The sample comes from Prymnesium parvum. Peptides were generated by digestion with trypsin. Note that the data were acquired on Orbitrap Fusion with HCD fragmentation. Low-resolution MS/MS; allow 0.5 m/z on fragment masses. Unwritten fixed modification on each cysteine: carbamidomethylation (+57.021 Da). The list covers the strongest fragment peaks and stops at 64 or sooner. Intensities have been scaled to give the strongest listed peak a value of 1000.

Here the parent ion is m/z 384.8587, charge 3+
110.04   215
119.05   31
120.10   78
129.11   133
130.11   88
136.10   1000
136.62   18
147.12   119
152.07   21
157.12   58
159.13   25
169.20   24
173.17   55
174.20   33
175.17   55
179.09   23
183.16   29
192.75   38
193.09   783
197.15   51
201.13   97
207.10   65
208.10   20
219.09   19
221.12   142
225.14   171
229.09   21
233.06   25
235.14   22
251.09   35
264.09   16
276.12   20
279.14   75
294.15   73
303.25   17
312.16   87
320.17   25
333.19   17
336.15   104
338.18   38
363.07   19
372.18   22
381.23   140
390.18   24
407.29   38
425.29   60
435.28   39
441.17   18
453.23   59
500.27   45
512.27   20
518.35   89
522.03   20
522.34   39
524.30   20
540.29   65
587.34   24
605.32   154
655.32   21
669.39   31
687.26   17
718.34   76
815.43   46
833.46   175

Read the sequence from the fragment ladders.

At charge 3+, a precursor m/z of 384.8587 gives a neutral mass of 1151.554 Da.

In the y series, reading runs from the C-terminus and begins at water plus a proton (19.018):
y1 147.12: +128.10 = K/Q
y2 294.15: +147.03 = F
y3 381.23: +87.08 = S
y4 518.35: +137.12 = H
y5 605.32: +86.97 = S
y6 718.34: +113.02 = L/I
y7 833.46: +115.12 = D
Subtract the last y ion from the whole peptide (MH+): 319.10 = possibly R + Y (order not shown)

The b ions, taken from the N-terminus, build up from a proton (1.007):
b? 157.12: +156.11 = possibly R, or G + V (order not shown)
b? 320.17: +163.05 = Y
b? 435.28: +115.11 = D

Partial sequence: {156.11}YDLSHSF(K/Q). Mass does not tell L from I, so L stands for either.

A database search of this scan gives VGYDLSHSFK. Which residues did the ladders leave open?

156.11: VG, 156.090 by calculation
Its calculated mass is 1151.561 Da, and the precursor gives 1151.554.

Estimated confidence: very strong
Ion assignments: 136.10: imm Y, 110.04: imm H, 833.46: y7, 605.32: y5, 381.23: y3, 129.11: a2 or y1-H2O, 147.12: y1, 518.35: y4, 120.10: imm F, 718.34: y6, 294.15: y2, 157.12: b2, 815.43: y7-H2O, 500.27: y4-H2O, 435.28: b4, 320.17: b3, 587.34: y5-H2O